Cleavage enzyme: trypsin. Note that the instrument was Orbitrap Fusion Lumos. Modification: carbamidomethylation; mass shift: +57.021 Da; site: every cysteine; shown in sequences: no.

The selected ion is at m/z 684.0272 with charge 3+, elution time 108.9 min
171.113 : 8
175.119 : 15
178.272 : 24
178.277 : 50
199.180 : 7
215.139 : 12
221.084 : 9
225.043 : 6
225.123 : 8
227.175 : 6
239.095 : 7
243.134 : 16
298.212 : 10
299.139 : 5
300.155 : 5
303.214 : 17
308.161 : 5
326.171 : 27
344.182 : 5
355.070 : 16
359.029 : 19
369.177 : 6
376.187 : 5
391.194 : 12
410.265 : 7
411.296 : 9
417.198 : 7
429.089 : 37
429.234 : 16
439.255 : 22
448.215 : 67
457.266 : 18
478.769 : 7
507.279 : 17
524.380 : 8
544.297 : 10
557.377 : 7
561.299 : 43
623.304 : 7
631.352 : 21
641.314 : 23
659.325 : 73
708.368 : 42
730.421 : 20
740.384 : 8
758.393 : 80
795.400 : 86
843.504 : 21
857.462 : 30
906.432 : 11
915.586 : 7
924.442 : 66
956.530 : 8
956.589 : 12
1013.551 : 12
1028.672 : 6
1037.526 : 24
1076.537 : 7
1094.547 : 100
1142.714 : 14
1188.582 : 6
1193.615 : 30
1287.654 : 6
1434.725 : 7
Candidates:
* [+42.0106]-VTTLSDVVVGLESFIGSER (confidence 0.80)
* none of these (confidence 0.20)
Measured neutral mass: 2049.060 Da
Identified fragments: 175.119 (y1 +R); 391.194 (y3 +SE); 448.215 (y4 +G); 561.299 (y5 +I); 708.368 (y6 +F); 795.400 (y7 +S); 924.442 (y8 +E); 1037.526 (y9 +L); 1094.547 (y10 +G); 1193.615 (y11 +V); 243.134 (b2 +[+42.0106]-VT); 344.182 (b3 +T); 457.266 (b4 +L); 544.297 (b5 +S); 659.325 (b6 +D); 758.393 (b7 +V); 857.462 (b8 +V); 956.530 (b9 +V); 1013.551 (b10 +G); 906.432 (y8-H2O); 1076.537 (y10-H2O); 225.123 (b2-H2O); 326.171 (b3-H2O); 439.255 (b4-H2O); 641.314 (b6-H2O); 740.384 (b7-H2O); 215.139 (a2); 171.113 (int(GL)); 298.212 (int(VVV)); 300.155 (int(GLE)); 417.198 (int(TLSD))